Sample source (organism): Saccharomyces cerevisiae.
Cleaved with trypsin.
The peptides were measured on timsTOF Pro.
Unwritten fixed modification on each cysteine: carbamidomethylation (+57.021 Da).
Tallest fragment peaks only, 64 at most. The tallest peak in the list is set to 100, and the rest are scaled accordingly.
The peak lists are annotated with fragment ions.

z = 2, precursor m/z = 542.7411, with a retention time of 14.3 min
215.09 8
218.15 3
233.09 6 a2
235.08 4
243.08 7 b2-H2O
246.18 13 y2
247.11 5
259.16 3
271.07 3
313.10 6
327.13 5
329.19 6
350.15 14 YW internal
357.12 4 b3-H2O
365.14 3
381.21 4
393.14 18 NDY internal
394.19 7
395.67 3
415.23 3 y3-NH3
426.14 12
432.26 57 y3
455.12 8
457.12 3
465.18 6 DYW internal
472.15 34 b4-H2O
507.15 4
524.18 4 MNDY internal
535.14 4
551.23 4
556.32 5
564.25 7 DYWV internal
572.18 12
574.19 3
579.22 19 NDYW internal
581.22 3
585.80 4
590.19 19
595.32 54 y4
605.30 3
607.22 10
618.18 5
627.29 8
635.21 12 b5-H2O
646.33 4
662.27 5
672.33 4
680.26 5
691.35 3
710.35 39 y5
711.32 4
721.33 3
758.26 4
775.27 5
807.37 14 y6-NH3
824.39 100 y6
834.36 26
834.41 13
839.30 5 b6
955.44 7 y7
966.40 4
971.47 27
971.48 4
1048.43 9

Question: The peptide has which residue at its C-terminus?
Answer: K (lysine).

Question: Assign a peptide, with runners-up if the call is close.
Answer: EMNDYWVK
How sure: 0.99